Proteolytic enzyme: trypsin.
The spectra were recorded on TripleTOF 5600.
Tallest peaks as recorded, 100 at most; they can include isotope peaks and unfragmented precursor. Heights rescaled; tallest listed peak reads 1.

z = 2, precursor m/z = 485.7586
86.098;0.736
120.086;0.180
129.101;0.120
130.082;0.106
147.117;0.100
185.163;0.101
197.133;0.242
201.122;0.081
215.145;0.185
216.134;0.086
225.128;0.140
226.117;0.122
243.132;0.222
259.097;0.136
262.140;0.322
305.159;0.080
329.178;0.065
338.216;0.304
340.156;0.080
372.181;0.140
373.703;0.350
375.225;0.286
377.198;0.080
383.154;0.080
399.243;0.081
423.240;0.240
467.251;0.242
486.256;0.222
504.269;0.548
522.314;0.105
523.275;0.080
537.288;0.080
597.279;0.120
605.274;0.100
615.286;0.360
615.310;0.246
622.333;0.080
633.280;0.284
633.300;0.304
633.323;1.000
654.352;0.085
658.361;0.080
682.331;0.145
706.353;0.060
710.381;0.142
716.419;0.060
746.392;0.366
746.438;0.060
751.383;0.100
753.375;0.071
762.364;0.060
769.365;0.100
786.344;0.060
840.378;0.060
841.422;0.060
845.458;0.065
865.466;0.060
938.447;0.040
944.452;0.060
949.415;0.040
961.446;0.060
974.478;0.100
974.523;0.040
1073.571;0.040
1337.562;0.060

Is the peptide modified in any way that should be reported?
Yes, this peptide has cyclisation to pyroglutamate on the N-terminus.

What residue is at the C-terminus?
Lysine (K).

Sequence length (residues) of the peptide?
The peptide has 8 residues.

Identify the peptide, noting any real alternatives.
[-17.0265]-QLLEELDK
Est. probability: 99%

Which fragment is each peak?
86.098 (imm(L/I)) | 504.269 (y_4) | 746.392 (y_6) | 373.703 (y_6^2+) | 262.140 (y_2) | 633.300 (y_5) | 375.225 (y_3) | 615.310 (y_5-H2O) | 197.133 (a_2) | 467.251 (b_4) | 486.256 (y_4-H2O) | 225.128 (b_2) | 129.101 (y_1-H2O)

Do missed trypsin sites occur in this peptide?
No missed sites.

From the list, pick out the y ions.
y2, y3, y4, y5 and y6.

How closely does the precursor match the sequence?
The m/z calculates to 485.7582, so the error is +0.8 ppm.

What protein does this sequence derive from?
2-hydroxyacyl-CoA lyase 1 (HACL1, Q9UJ83), residues 331 to 338.